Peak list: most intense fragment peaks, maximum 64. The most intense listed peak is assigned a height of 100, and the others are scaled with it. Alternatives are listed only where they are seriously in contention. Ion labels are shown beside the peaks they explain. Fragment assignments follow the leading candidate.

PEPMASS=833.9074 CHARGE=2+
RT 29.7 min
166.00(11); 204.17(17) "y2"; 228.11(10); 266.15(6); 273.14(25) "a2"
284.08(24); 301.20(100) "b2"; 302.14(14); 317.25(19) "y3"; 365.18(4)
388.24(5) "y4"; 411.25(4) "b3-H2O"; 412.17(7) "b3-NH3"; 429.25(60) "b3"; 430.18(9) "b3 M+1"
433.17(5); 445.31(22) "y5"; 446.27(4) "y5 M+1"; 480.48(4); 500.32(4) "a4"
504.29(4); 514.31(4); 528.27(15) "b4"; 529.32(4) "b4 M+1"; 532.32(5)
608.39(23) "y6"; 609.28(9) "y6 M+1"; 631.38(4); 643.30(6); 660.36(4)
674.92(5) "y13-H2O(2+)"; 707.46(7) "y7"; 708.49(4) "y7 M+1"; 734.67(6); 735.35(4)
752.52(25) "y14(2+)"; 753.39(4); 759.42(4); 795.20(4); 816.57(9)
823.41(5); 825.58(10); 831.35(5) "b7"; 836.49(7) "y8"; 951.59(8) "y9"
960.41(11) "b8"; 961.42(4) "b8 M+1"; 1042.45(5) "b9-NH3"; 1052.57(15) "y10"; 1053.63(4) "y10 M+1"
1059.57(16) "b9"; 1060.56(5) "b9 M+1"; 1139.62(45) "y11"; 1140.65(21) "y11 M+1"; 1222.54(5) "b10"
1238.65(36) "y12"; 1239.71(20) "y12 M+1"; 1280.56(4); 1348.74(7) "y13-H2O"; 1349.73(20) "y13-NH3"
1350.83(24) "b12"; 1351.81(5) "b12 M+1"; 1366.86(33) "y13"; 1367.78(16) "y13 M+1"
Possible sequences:
1) YHQVSTDEVYGALGK, 99%
Mods: none; Theoretical neutral mass: 1665.7999 Da; Bonds covered: 13 of 14; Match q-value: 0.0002; Order taken from the database: G14-K15

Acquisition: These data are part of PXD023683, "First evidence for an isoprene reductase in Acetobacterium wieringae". Digestion was done with trypsin. Spectra were acquired by HCD fragmentation; the instrument was Orbitrap Fusion Lumos. Fragment m/z values are accurate only to about 0.5.